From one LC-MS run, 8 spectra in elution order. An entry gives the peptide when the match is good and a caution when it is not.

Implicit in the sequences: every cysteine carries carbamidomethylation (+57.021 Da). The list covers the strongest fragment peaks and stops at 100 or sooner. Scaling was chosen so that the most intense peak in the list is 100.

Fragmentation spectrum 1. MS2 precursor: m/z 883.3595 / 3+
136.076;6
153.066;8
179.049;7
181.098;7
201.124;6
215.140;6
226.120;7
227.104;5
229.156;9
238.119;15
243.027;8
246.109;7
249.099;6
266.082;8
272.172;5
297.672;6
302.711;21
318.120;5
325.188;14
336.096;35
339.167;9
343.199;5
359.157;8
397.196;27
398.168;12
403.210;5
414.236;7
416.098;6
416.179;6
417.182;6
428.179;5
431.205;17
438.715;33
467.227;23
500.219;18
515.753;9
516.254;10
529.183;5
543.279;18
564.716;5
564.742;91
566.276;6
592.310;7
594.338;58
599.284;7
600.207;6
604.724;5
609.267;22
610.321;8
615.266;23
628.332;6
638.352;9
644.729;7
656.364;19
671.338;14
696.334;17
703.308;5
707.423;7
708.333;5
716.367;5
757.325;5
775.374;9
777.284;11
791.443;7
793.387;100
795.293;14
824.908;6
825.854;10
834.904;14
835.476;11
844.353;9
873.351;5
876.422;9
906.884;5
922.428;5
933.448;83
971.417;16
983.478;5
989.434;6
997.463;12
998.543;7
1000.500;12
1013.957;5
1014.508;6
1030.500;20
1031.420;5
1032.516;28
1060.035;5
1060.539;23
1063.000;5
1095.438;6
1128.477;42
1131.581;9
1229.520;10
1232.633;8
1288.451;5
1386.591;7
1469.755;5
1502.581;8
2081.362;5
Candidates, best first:
#1 SGTST[Phospho]PTT[Phospho]PGSTAITPGT[Phospho]PPSYSSR (prob. 40%)
#2 SGTS[Phospho]TPTT[Phospho]PGSTAITPGT[Phospho]PPSYSSR (prob. 15%)
#3 SGTST[Phospho]PT[Phospho]TPGSTAITPGT[Phospho]PPSYSSR (prob. 10%)
#4 SGTST[Phospho]PTTPGS[Phospho]TAITPGT[Phospho]PPSYSSR (prob. 5%)
Too few site-determining ions to place the modification firmly.
Annotation, taking the likeliest candidate: Imm-Y 136.076, internal IT 215.140, b3 246.109, internal T[Phospho]PG 336.096, y7++ 397.196, b5-H3PO4 416.179, y8-H3PO4++ 438.715, y9-H3PO4++ 467.227, y10-H3PO4++ 515.753, y10-H3PO4++ iso1 516.254, y10++ 564.742, y11-H3PO4++ 566.276, y5 599.284, y11++ 615.266, y6 696.334, y7-H2O 775.374, y7 793.387, b8-H3PO4 795.293, y8-H3PO4 876.422, y9-H3PO4 933.448, y10-H3PO4 1030.500, y9 1031.420, y10 1128.477, y11 1229.520, b13-H2O 1288.451, b15-H2O 1502.581

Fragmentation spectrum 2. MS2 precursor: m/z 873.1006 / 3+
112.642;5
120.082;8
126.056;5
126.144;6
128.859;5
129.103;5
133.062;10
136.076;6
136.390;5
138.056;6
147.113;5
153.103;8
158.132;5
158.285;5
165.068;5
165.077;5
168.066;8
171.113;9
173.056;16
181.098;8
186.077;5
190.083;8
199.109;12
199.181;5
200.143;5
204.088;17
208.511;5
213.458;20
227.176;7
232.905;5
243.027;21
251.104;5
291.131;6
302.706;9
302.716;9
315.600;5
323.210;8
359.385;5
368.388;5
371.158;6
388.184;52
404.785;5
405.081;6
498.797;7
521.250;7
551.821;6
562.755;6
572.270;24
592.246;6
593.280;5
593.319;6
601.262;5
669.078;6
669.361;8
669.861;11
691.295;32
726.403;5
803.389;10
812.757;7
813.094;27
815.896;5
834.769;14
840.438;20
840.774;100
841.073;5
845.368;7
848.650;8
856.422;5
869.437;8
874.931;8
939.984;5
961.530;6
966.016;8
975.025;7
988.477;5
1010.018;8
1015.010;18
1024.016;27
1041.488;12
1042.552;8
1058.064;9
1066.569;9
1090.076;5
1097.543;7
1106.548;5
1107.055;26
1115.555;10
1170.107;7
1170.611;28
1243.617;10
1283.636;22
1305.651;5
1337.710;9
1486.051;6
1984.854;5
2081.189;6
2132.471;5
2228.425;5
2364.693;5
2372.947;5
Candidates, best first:
#1 RAS[Phospho]AGPAPGPVVTAEGLHPSLPSPTGN (prob. 90%)
Calculated monoisotopic mass: 2616.2697 Da
Precursor error: +3.9 ppm
Annotation: y1 133.062, y2-NH3 173.056, y2 190.083, y3 291.131, y4-NH3 371.158, y4 388.184, b11++ 521.250, y6 572.270, b7-H3PO4 593.319, b7 691.295, parent-H3PO4+++ 840.438, b9 845.368, y9 869.437, b18++ 874.931, y10-H2O 988.477, b21-NH3++ 1015.010, b11 1041.488, b23-H3PO4++ 1066.569, b23-H2O++ 1106.548, b23-NH3++ 1107.055, b23++ 1115.555, y13 1305.651

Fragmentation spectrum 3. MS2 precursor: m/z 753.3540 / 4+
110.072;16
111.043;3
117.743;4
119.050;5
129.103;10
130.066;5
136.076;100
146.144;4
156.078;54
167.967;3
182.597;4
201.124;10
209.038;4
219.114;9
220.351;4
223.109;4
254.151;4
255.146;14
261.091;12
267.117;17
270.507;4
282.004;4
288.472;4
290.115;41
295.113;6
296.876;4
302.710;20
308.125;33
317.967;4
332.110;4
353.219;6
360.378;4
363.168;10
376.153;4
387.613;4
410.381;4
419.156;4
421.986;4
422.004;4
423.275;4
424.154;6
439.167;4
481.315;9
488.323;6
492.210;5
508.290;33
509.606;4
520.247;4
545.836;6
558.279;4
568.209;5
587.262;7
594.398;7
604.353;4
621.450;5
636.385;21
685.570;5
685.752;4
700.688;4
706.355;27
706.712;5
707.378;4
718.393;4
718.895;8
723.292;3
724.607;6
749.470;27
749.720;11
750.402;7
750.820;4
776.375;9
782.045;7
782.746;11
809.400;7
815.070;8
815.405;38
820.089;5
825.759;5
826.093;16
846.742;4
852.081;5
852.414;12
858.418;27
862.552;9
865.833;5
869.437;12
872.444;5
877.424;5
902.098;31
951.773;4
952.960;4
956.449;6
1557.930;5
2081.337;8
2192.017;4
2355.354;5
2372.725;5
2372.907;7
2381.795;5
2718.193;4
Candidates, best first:
#1 GSYMEVEDNRS[Phospho]QVETDDLILKPGVVH (prob. 90%)
#2 GSYMEVEDNRSQVET[Phospho]DDLILKPGVVH (prob. 5%)
Too few site-determining ions to place the modification firmly.
Calculated monoisotopic mass: 3009.3791 Da
Precursor error: +2.6 ppm
Annotation, taking the likeliest candidate: Imm-H 110.072, Imm-Y 136.076, y1 156.078, internal PGV 254.151, y2 255.146, b3-H2O 290.115, b3 308.125, internal TDD 332.110, internal PGVV 353.219, internal YME 424.154, b4 439.167, y9++ 488.323, y5 508.290, y10++ 545.836, b5 568.209, y6 636.385, y18+++ 700.688, y13++ 718.393, y7 749.470, y20+++ 782.045, y21+++ 815.070, y8 862.552

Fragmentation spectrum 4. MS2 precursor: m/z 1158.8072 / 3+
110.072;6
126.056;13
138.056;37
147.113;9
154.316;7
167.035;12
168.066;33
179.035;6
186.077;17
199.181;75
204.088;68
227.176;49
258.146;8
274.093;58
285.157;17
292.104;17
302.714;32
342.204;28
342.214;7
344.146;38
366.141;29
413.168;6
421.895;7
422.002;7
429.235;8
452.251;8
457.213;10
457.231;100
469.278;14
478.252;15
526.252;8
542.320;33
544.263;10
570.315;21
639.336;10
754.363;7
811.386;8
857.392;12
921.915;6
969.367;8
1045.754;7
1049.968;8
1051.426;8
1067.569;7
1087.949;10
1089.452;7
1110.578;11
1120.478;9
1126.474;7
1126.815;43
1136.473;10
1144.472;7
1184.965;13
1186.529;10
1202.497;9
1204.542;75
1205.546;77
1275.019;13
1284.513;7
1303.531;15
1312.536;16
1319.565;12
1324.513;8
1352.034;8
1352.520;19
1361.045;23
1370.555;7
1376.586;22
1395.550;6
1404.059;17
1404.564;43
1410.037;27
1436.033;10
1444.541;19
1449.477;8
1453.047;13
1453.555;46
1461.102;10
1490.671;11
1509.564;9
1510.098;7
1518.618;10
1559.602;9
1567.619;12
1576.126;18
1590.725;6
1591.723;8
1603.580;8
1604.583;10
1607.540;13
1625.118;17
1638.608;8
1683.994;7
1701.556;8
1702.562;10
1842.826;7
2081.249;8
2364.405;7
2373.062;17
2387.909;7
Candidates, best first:
#1 LLDDISN[Deamidated]GY[Phospho]DDSEDGGHTLGDPSYSYETTEK (prob. 90%)
Calculated monoisotopic mass: 3473.3832 Da
Precursor error: +4.8 ppm
Annotation: Imm-H 110.072, y1 147.113, a2 199.181, b2 227.176, y2-H2O 258.146, b3 342.204, internal LDD 344.146, a4 429.235, b4 457.231, y4 478.252, a5 542.320, b5 570.315, b6-H2O 639.336, b7-H2O 754.363, b8-H2O 811.386, y7 857.392, y21++ 1144.472, y10-H2O 1186.529, y10 1204.542, y10 iso1 1205.546, y11 1319.565, y24++ 1352.034, y12 1376.586, y26-NH3++ 1444.541, y26++ 1453.047, y14 1590.725, y14 iso1 1591.723

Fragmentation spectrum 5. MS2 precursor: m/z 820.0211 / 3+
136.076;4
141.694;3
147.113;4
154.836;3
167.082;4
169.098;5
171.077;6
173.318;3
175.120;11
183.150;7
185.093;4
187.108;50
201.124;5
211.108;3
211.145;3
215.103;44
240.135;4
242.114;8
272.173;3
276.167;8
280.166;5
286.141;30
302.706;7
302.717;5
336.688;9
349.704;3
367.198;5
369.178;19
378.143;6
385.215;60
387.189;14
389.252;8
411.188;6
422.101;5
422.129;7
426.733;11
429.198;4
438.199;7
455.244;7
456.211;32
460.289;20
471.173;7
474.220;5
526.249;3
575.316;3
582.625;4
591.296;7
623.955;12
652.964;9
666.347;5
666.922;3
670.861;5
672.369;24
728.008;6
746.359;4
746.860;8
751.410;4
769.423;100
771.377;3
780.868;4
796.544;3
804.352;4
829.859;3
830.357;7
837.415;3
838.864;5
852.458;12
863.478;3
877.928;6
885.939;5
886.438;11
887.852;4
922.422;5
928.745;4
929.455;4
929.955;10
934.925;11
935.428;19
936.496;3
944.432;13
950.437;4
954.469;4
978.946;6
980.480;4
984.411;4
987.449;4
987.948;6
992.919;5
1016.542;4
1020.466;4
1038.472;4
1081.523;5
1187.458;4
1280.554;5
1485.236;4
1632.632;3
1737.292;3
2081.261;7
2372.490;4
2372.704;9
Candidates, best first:
#1 DVATSPISPT[Phospho]EN[Deamidated]NTT[Phospho]PPDALTR (prob. 55%)
#2 DVATSPISPT[Phospho]ENN[Deamidated]TT[Phospho]PPDALTR (prob. 35%)
Annotation, taking the likeliest candidate: internal SP-H2O 167.082, y1 175.120, internal PI-CO 183.150, internal SP 185.093, a2 187.108, internal IS 201.124, internal PI 211.145, b2 215.103, y2 276.167, b3 286.141, y6++ 336.688, b4-H2O 369.178, y7++ 385.215, b4 387.189, y3 389.252, y8-H3PO4++ 426.733, b5-H2O 456.211, y4 460.289, b5 474.220, y9++ 526.249, y5 575.316, b7-H2O 666.347, y6 672.369, y7-H2O 751.410, y7 769.423, y15-H3PO4++ 838.864, y8-H3PO4 852.458, y15++ 887.852, y8 950.437, y17-NH3++ 984.411, y18-H3PO4++ 987.449, y18-H3PO4++ iso1 987.948, y17++ 992.919, y11 1280.554

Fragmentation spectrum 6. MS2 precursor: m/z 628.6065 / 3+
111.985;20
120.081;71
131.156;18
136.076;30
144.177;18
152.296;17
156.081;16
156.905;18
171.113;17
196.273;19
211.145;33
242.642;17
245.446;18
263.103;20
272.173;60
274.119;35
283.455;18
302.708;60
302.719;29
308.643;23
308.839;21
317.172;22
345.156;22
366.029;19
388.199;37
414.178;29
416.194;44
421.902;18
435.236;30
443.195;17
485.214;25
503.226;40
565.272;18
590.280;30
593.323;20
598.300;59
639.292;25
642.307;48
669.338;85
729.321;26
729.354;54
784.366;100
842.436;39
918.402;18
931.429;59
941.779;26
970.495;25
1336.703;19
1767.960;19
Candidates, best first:
#1 GS[Phospho]FAASPGPTFDAYYPR (prob. 85%)
#2 GSFAAS[Phospho]PGPTFDAYYPR (prob. 15%)
Too few site-determining ions to place the modification firmly.
Calculated monoisotopic mass: 1882.7927 Da
Precursor error: +2.6 ppm
Annotation, taking the likeliest candidate: Imm-F 120.081, Imm-Y 136.076, internal FD 263.103, y2 272.173, b3-H3PO4 274.119, b4-H3PO4 345.156, b5-H3PO4 416.194, y3 435.236, b6-H3PO4 503.226, y9++ 565.272, y4 598.300, y11++ 642.307, y5 669.338, y6 784.366, y7 931.429

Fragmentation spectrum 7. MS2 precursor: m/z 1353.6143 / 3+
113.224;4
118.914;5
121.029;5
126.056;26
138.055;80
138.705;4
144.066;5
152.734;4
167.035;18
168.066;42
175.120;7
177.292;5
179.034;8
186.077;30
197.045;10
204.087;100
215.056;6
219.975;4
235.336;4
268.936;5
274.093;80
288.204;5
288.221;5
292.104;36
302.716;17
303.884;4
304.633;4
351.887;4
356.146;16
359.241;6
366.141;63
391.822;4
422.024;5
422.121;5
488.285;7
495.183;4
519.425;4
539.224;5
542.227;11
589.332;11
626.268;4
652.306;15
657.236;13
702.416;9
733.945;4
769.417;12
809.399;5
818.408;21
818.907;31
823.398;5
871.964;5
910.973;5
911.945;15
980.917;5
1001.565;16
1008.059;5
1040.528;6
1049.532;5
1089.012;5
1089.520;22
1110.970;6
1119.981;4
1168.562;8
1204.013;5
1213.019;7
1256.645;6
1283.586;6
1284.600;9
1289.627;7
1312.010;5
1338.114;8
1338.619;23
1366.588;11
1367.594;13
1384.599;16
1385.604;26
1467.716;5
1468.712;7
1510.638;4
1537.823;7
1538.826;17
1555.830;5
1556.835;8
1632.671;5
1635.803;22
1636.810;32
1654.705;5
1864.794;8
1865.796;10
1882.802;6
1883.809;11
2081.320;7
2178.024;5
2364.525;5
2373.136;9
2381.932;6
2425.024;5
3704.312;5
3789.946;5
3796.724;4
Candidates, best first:
#1 DSAAGHLPGSESSSTPGN[Deamidated]GATPEEWPALADS[Phospho]PTTLTEALR (prob. 90%)
Calculated monoisotopic mass: 4057.8066 Da
Precursor error: +3.6 ppm
Annotation: y1 175.120, y2 288.204, y3 359.241, y4 488.285, b6 539.224, y5 589.332, b7 652.306, y6 702.416, y15-H3PO4++ 769.417, y15-H2O++ 809.399, y15++ 818.408, y15++ iso1 818.907, y9 1001.565, y19++ 1089.012, b24-NH3++ 1110.970, y10 1168.562, b25-NH3++ 1204.013, y12-H3PO4 1256.645, y11 1283.586, y11 iso1 1284.600, y25++ 1338.114, y25++ iso1 1338.619, b15-H2O 1366.588, b15-H2O iso1 1367.594, b15 1384.599, b15 iso1 1385.604, y13 1467.716, y13 iso1 1468.712, y15-H3PO4 1537.823, y15 1635.803, y15 iso1 1636.810, b21-H2O 1864.794, b21-NH3 1865.796, b21 1882.802, b21 iso1 1883.809

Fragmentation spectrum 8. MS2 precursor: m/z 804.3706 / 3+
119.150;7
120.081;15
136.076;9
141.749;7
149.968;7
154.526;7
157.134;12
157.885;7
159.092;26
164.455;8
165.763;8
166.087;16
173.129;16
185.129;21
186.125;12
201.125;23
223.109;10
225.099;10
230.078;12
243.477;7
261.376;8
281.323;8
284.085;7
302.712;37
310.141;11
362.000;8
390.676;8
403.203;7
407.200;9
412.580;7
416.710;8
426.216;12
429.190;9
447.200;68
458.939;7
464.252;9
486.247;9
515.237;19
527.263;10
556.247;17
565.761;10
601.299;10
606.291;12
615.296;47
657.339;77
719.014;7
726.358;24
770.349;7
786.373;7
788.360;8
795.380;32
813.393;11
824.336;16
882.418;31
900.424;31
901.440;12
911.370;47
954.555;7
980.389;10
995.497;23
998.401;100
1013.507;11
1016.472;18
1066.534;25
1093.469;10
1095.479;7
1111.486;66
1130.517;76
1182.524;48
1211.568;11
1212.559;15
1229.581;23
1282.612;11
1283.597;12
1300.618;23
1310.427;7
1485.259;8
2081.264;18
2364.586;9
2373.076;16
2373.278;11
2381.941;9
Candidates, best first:
#1 LSWGTENLDNVALSSS[Phospho]PIHSGF (prob. 99%)
Calculated monoisotopic mass: 2410.0842 Da
Precursor error: +2.4 ppm
Annotation: Imm-F 120.081, internal AL-CO 157.134, Imm-W 159.092, y1 166.087, a2 173.129, internal AL 185.129, b2 201.125, y2 223.109, internal HS 225.099, internal DN 230.078, y3 310.141, y8-H3PO4++ 407.200, b4-H2O 426.216, y4-H2O 429.190, y4 447.200, b5-H2O 527.263, y10++ 556.247, y6 657.339, y7-H3PO4 726.358, b7-H2O 770.349, b7 788.360, y8-H3PO4 813.393, y7 824.336, y9-H3PO4 900.424, b8 901.440, y8 911.370, y9-H2O 980.389, y9 998.401, y10-H3PO4 1013.507, b9 1016.472, y10-H2O 1093.469, y10 1111.486, b10 1130.517, y11 1182.524, b11-H2O 1211.568, b11-NH3 1212.559, b11 1229.581, b12-H2O 1282.612, b12-NH3 1283.597, b12 1300.618

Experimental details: Origin (species): Homo sapiens. Cryostat sections lysed in SDS/DTT, alkylated, ethanol precipitated; lysines chemically acetylated with NAS-d3 for global/acetylome, or Fe(III)-IMAC phosphopeptide enrichment; tryptic digestion; nanoLC C18 on Q Exactive HF-X, top20 or top15 DDA. Conditions of this sample: material: brain tissue, perirhinal cortex; clinical group: Alzheimer's disease (Braak stage III-IV); extract: Fe(III)-IMAC phosphopeptide enrichment. Enzymatic digestion was performed using trypsin. Dissociation method: HCD.